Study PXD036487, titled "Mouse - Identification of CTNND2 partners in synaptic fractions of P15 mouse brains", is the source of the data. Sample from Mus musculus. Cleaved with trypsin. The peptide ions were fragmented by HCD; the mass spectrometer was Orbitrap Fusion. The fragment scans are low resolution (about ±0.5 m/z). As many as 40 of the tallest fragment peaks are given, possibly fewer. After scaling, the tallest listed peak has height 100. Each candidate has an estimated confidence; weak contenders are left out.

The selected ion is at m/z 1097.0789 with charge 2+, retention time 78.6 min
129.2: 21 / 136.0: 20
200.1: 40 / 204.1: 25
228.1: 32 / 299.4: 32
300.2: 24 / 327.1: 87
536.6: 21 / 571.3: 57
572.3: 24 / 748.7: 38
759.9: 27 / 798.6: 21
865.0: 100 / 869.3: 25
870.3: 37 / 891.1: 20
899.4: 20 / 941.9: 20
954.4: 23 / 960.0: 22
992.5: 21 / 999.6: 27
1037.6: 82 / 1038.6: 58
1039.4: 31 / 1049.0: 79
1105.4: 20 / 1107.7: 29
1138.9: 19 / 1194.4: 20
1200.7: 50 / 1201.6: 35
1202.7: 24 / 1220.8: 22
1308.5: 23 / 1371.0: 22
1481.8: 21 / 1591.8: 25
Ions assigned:
y1-H2O: 129.2
Imm-Y: 136.0
a2: 200.1
b2: 228.1
a3: 299.4
b3: 327.1
y7: 798.6
y8: 869.3
y10: 1037.6
y10 13C: 1038.6
y11: 1200.7
y11 13C: 1201.6
y14: 1481.8
Shortlist:
#1 NLVLTNGPALYPAATTSFSQK (good)
Modifications: none
Molecular formula: C99H157N25O31